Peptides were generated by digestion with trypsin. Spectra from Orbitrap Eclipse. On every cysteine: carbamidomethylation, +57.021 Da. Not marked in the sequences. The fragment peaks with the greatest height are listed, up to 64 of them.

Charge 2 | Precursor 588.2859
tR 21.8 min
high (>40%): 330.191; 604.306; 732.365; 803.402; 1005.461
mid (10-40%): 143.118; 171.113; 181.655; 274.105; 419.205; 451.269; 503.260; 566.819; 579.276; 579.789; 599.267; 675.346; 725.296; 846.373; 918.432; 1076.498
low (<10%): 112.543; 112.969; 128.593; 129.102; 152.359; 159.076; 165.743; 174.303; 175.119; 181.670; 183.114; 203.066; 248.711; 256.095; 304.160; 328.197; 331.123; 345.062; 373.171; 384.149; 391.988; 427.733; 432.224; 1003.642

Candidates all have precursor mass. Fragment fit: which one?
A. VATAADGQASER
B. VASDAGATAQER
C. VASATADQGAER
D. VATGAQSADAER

B
Matched b and y ions by option: 5 for A, 13 for B, 7 for C and 5 for D.

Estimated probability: 0.99
Peak assignments: y(7) = 732.365; y(10) = 1005.461; y(8) = 803.402; y(5) = 604.306; b(2) = 171.113; y(6) = 675.346; a(2) = 143.118; y(9) = 918.432; y(4) = 503.260; ASD internal = 274.105; y(11) = 1076.498; precursor-18^2 = 579.276; y(1) = 175.119; SD internal = 203.066; y(3) = 432.224; b(4) = 373.171; SDAG internal = 331.123; y(2) = 304.160; AS internal = 159.076; ASD-18 internal = 256.095